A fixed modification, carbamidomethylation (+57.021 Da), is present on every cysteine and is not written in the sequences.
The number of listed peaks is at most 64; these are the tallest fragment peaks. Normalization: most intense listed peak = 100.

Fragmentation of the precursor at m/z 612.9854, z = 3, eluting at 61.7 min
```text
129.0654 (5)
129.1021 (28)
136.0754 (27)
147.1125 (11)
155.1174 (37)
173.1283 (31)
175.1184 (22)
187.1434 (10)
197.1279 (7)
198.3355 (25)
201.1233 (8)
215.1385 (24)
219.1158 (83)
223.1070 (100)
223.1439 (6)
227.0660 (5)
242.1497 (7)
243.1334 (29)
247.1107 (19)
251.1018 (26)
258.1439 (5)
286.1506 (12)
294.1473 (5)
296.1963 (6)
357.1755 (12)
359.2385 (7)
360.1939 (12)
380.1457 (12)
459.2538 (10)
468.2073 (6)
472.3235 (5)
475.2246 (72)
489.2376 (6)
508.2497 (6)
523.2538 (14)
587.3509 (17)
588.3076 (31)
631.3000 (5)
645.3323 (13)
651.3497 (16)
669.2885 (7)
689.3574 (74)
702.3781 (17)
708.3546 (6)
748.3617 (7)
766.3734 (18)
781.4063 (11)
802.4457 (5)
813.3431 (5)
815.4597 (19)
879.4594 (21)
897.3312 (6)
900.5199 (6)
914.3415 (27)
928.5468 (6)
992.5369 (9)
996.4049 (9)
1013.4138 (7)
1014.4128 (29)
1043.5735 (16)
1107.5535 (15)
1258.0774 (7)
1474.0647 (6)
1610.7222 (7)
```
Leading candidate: M[Oxidation]VLELQDLLDKTQM[Oxidation]K
Estimated confidence: 0.99
PTMs: oxidation on M1 and oxidation on M14 | Chemical formula: C78H137N19O27S2 | Monoisotopic mass: 1835.9373 Da | Intensity explained: 32% | Backbone bonds with an ion: 10 of 14 | Measured neutral mass: 1835.934 Da | Order not shown by the fragments: M1-V2, L5-D7, T12-Q13
Matched peaks: 129.1021 is y1-H2O, 147.1125 is y1, 219.1158 is a2, 247.1107 is b2, 294.1473 is y2, 296.1963 is b3-CH4SO, 357.1755 is int LQD, 360.1939 is b3, 459.2538 is y4-CH4SO, 489.2376 is b4, 523.2538 is y4, 587.3509 is y5-CH4SO, 651.3497 is y5, 702.3781 is y6-CH4SO, 748.3617 is y6-H2O, 766.3734 is y6, 781.4063 is b7-CH4SO, 815.4597 is y7-CH4SO, 879.4594 is y7, 928.5468 is y8-CH4SO, 992.5369 is y8, 1043.5735 is y9-CH4SO

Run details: The material is from Schistosoma mansoni. Conditions of this sample: material: esophageal fragment of adult worm; time: adult, 45 days after mouse infection. The protein sample was treated with trypsin for digestion. MS instrument: Q Exactive HF.